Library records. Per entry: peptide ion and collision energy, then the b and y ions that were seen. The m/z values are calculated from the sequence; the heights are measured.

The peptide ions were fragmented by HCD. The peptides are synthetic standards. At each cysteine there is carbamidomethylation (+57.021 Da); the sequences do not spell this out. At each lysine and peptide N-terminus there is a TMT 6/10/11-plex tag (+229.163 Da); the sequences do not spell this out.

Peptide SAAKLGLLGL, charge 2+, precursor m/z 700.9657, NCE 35
(1099.724 2) = b7+
(1084.729 4) = y9+
(1013.692 3) = y8+
(986.640 2) = b6+
(929.618 2) = b5+
(816.534 3) = b4+
(635.418 33) = b9++
(606.908 77) = b8++
(550.366 100) = b7++
(493.824 53) = b6++
(465.313 18) = b5++
(459.276 6) = b3+
(388.239 7) = b2+
(317.202 10) = b1+
(302.207 3) = y3+
(189.123 2) = y2+

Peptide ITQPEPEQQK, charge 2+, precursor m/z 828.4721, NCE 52
(858.488 6) = y5+
(798.456 2) = b5+
(761.435 3) = y4+
(669.413 1) = b4+
(632.393 6) = y3+
(572.361 18) = b3+
(504.334 14) = y2+
(444.302 46) = b2+
(376.276 35) = y1+
(343.254 100) = b1+

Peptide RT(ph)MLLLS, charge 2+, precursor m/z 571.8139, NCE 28
(924.494 6) = b5+
(811.410 5) = b4+
(698.326 1) = b3+
(576.343 2) = y5+
(567.285 1) = b2+
(519.293 86) = b6++
(462.751 100) = b5++
(406.209 45) = b4++
(332.218 3) = y3+
(219.134 6) = y2+

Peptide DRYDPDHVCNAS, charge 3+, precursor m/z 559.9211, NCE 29
(991.468 2) = b6+
(899.368 7) = y8+
(786.857 2) = b11++
(779.389 6) = b4+
(751.338 14) = b10++
(694.317 10) = b9++
(687.288 1) = y6+
(614.301 42) = b8++
(564.767 72) = b7++
(496.238 31) = b6++
(451.161 5) = y4+
(390.198 100) = b4++
(345.197 10) = b1+
(291.130 3) = y3+
(177.087 4) = y2+
(106.050 3) = y1+

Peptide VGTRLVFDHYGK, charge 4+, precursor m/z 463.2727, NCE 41
(1117.657 3) = b8+
(855.561 1) = b6+
(733.419 1) = y4+
(627.861 4) = b9++
(596.361 28) = y3+
(559.332 100) = b8++
(501.819 8) = b7++
(487.308 4) = b3+
(433.297 75) = y2+
(428.284 8) = b6++
(418.910 2) = b9+++
(386.260 4) = b2+
(378.750 4) = b5++
(376.276 11) = y1+
(367.213 3) = y4++
(329.239 5) = b1+
(322.208 9) = b4++